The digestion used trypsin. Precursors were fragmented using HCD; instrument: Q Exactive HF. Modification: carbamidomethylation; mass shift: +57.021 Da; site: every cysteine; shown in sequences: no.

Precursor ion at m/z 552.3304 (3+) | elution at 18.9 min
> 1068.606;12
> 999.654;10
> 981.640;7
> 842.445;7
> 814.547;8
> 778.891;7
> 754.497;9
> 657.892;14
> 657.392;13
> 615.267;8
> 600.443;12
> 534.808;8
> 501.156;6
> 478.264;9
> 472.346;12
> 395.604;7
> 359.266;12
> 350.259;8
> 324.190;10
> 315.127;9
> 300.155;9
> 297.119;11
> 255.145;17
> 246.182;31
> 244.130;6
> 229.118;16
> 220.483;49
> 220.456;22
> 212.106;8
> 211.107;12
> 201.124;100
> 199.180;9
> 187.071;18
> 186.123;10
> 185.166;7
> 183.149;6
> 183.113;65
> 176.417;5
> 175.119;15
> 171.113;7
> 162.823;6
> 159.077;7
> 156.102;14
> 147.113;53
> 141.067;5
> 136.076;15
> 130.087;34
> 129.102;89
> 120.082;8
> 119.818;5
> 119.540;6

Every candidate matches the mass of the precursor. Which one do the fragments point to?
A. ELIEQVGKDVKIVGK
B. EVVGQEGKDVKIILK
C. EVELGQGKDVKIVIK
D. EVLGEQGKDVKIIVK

EVLGEQGKDVKIIVK, option D.

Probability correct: 0.99
Peak labels: 129.10 (y(1)-H2O); 130.09 (y(1)-NH3); 147.11 (y(1)); 201.12 (a(2)); 211.11 (b(2)-H2O); 229.12 (b(2)); 246.18 (y(2)); 297.12 (int. GEQ-H2O); 300.16 (int. LGE); 315.13 (int. GEQ); 324.19 (b(3)-H2O); 350.26 (y(6)^2+); 359.27 (y(3)); 472.35 (y(4)); 600.44 (y(5)); 657.39 (y(12)^2+); 657.89 (y(12)^2+ M+1); 814.55 (y(7)); 981.64 (y(9)-H2O); 999.65 (y(9))